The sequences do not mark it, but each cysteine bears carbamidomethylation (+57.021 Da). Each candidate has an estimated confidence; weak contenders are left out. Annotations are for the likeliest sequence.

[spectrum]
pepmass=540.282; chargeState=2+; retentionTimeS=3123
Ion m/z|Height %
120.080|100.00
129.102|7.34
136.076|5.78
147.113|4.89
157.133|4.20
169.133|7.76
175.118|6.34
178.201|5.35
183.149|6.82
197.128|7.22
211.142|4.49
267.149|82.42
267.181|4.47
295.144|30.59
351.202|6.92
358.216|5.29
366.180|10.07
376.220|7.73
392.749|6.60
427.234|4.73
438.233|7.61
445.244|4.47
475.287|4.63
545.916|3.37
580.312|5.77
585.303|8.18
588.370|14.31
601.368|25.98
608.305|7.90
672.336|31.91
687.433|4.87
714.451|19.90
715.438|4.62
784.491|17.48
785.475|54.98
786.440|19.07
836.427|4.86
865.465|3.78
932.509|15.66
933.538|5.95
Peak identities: 120.080 = immonium F | 129.102 = y1-H2O | 147.113 = y1 | 267.149 = a2 | 295.144 = b2 | 351.202 = y3 | 438.233 = y4 | 585.303 = y5 | 672.336 = y6
First choice: FFISFSGFK
Estimated probability: 99%
Lower-ranked matches: n/a
Modified residues: none; Theoretical neutral mass: 1078.5488 Da; Explained intensity: 48%; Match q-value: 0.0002; Organism: Saccharomyces cerevisiae; Measured neutral mass: 1078.549 Da

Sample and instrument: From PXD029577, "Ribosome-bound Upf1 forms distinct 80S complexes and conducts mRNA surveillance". The sample was sourced from Saccharomyces cerevisiae. The study asks when and how the nonsense-mediated mRNA decay factors Upf1, Upf2 and Upf3 associate with ribosomes in yeast. FLAG-tagged wild-type and mutant Upf proteins were immunopurified with their bound ribosomes, and the input and immunopurified ribosome fractions were analysed by mass spectrometry. Biological triplicates of each strain were measured in technical triplicate. Conditions of this sample: method: Orbitrap Fusion Lumos, C-terminal FLAG tag dataset. The peptides come from proteins digested with trypsin.